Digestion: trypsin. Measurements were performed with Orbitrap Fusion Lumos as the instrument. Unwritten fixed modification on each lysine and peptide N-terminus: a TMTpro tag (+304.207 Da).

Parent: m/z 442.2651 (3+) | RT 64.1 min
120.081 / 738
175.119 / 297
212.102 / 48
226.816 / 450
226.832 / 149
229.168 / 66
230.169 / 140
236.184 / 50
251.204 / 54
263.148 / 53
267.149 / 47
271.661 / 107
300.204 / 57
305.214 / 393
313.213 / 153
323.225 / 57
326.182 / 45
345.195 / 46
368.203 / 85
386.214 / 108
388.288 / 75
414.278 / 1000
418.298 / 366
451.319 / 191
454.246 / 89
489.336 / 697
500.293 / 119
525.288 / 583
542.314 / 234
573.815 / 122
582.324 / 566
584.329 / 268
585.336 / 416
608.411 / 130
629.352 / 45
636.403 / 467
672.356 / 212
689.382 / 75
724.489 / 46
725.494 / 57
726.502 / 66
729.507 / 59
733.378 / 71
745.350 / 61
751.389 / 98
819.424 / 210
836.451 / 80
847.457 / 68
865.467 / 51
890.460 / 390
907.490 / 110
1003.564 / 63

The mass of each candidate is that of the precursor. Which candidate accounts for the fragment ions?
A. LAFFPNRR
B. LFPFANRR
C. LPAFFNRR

Answer: A
Per candidate, the matched b and y ions number 11 for A, 4 for B and 4 for C.

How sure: 0.99
Peak assignments: 120.081 immonium F, 175.119 y1, 212.102 internal PN, 263.148 y4-NH3++, 271.661 y4++, 305.214 cleaved tag, 345.195 y5++, 368.203 internal PNR, 418.298 b1, 454.246 y7++, 489.336 b2, 525.288 y4-NH3, 542.314 y4, 608.411 a3, 636.403 b3, 672.356 y5-NH3, 689.382 y5, 819.424 y6-NH3, 836.451 y6, 890.460 y7-NH3, 907.490 y7